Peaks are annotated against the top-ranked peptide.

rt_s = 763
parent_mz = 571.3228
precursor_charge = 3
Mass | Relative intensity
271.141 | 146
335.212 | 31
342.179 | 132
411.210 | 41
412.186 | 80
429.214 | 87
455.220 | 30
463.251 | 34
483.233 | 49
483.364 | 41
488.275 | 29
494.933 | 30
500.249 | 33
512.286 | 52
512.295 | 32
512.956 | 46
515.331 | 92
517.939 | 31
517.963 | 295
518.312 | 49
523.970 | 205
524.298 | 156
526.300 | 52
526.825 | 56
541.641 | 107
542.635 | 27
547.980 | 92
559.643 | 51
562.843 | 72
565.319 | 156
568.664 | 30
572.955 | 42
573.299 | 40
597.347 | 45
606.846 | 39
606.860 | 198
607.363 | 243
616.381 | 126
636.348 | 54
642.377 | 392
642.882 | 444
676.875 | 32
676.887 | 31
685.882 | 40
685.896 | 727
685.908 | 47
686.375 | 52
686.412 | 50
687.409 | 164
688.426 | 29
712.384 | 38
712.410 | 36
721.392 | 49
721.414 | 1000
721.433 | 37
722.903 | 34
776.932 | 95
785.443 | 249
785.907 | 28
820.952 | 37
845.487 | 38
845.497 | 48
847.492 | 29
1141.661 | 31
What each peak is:
- b3, 271.141
- y7-H2O++, 335.212
- b4, 342.179
- b5-NH3, 412.186
- b5, 429.214
- b6, 500.249
- y5, 515.331
- internal PKAGTA, 526.300
- prec-H2O+++, 565.319
- y13++, 606.860
- y13++ 13C, 607.363
- y6, 616.381
- y14++, 642.377
- y14++ 13C, 642.882
- y15-H2O++, 676.887
- y15++, 685.896
- y16-H2O++, 712.410
- y16++, 721.414
- y17-NH3++, 776.932
- y17++, 785.443
- y9, 845.487
Shortlist:
* AAQASAAPKAGTATGRIVA | firm, 99%
Calculated mass: 1710.9377 Da | Backbone bonds with an ion: 8 of 18 | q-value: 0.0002 | Protein match: ATP synthase F(1) complex catalytic subunit beta, mitochondrial (Atp5f1b, P56480) | Measured neutral mass: 1710.947 Da | Order taken from the database: A7-A10, G11-A13, G15-A19

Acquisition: Biological source: Mus musculus. The study builds a DIA-MS peptidomics workflow for mouse plasma, using organ-derived peptides to make empirical spectral libraries. Peptide extracts from plasma and eleven organs were acquired by DDA and DIA, used to build libraries, and then applied to plasma DIA data. Sample details: material: liver; extract: endogenous peptide extract. The peptides were measured without protease digestion. Acquisition was done on timsTOF HT.